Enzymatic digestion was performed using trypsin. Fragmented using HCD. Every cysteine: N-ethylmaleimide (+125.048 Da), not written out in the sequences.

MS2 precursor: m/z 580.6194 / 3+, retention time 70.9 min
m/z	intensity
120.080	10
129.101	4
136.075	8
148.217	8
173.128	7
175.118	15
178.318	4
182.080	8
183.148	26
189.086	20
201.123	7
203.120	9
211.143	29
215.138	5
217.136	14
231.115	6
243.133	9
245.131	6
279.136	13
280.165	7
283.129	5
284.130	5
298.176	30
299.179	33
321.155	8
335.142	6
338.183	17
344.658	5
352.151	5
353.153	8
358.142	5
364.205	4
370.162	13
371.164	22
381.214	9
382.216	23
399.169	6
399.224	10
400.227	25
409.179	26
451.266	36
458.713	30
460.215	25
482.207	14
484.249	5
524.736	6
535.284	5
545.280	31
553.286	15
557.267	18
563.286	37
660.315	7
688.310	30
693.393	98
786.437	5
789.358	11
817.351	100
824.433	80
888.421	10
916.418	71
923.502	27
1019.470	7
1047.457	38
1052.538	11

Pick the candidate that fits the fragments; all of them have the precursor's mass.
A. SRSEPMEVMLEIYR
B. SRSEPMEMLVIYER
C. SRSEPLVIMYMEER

A
Matched b and y fragment ions: 17 for A, 10 for B and 4 for C.

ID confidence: very high
Explained peaks:
ion	m/z
b7	817.351
y5	693.393
y6	824.433
b8	916.418
b9	1047.457
y4-NH3	563.286
y3	451.266
b6	688.310
b8++	458.713
y7	923.502
b7++	409.179
b4	460.215
b5	557.267
y2	338.183
y1	175.118
ML-CO internal	217.136
b5++	279.136
y8	1052.538
a7	789.358
a8	888.421
LE internal	243.133
VM-CO internal	203.120
Y immonium	136.075
y2-NH3	321.155
a6	660.315
a9	1019.470
ML internal	245.131
VM internal	231.115
b6++	344.658
EPM internal	358.142
LE-CO internal	215.138